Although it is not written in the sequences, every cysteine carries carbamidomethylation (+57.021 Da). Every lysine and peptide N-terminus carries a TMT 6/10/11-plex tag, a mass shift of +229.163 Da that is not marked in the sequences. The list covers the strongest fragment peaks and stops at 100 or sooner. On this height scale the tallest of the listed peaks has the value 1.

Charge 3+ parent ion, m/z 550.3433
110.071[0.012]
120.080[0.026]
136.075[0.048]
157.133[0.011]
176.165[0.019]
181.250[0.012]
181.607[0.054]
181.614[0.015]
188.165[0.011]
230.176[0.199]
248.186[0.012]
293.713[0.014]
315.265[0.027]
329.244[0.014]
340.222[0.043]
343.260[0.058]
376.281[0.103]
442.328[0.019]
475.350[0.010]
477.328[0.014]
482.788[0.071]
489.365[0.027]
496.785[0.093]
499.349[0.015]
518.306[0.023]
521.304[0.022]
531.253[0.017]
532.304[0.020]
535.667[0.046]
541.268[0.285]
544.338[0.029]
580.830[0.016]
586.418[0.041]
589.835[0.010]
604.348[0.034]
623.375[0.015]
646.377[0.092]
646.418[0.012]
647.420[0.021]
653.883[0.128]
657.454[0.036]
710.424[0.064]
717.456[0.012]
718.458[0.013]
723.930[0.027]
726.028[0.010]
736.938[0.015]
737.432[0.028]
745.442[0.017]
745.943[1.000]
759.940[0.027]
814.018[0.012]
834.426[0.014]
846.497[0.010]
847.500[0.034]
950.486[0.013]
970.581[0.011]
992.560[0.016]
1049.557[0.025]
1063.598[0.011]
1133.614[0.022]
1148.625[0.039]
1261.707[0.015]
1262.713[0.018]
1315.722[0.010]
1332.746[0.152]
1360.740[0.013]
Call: IVGLQTEAPLK with a sodium ion in place of a proton (+21.982 Da) (unlocalised) (prob. 0.90)
Neutral mass: 1648.008 Da
Annotated peaks:
293.713  y3(2+)
315.265  a1
343.260  b1
376.281  y1
442.328  b2
489.365  y2
499.349  b3
544.338  precursor-H2O(3+)
586.418  y3
604.348  y9(2+)
653.883  y10(2+)
657.454  y4
992.560  b7
1063.598  b8

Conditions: Sample origin: Escherichia coli. Sample details: strain: DH5-alpha; material: cell lysate digest; medium: LB broth. Enzyme used for proteolysis: trypsin. Mass spectrometer Orbitrap Fusion, fragmentation HCD.